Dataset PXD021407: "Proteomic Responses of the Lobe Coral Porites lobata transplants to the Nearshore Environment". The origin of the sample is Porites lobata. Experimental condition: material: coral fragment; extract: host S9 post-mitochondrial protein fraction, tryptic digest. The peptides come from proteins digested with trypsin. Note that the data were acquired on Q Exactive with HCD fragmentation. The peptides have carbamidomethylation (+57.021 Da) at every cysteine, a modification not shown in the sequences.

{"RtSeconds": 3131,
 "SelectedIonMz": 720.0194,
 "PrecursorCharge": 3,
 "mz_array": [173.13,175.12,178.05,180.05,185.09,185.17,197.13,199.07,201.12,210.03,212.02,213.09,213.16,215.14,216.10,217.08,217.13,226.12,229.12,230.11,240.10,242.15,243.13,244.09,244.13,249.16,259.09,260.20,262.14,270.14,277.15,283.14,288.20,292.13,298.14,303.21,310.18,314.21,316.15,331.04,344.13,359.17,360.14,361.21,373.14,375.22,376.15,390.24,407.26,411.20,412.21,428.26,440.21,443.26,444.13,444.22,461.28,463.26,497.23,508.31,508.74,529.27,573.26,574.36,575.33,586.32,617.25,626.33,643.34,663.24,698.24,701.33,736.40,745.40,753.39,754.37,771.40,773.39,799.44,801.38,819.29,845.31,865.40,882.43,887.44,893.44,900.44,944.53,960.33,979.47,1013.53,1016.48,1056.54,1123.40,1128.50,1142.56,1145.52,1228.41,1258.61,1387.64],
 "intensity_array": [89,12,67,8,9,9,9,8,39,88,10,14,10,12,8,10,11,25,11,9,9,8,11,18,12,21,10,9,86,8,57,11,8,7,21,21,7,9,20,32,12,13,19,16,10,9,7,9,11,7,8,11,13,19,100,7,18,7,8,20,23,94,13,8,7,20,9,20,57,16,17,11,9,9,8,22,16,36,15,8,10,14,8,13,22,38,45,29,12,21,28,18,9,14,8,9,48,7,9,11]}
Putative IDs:
- RTVGDPFNEEIEQGPQVDK, 99%
Modifications: none | Elemental formula: C92H144N26O34 | Calculated monoisotopic mass: 2157.0338 Da | Error: +1.2 ppm | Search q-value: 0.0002 | Protein: Aldehyde dehydrogenase domain-containing protein (PLOB_00003961, A0ABN8Q9A4) | Residues the ladder does not order: R1-D5, P15-Q16, D18-K19
Marked peaks: {"244.13": "y2-H2O", "262.14": "y2", "283.14": "int. QGP", "359.17": "int. PFN", "361.21": "y3", "373.14": "int. NEE", "411.20": "int. QGPQ", "444.22": "b8++", "508.74": "b9++", "529.27": "b5", "573.26": "b10++", "586.32": "y5", "617.25": "int. PFNEE", "626.33": "b6", "643.34": "y6", "745.40": "a7", "753.39": "y7-H2O", "754.37": "y7-NH3", "771.40": "y7", "773.39": "b7", "882.43": "y8-H2O", "887.44": "b8", "900.44": "y8", "1013.53": "y9", "1016.48": "b9", "1128.50": "b10-NH3", "1142.56": "y10", "1145.52": "b10", "1258.61": "b11", "1387.64": "b12"}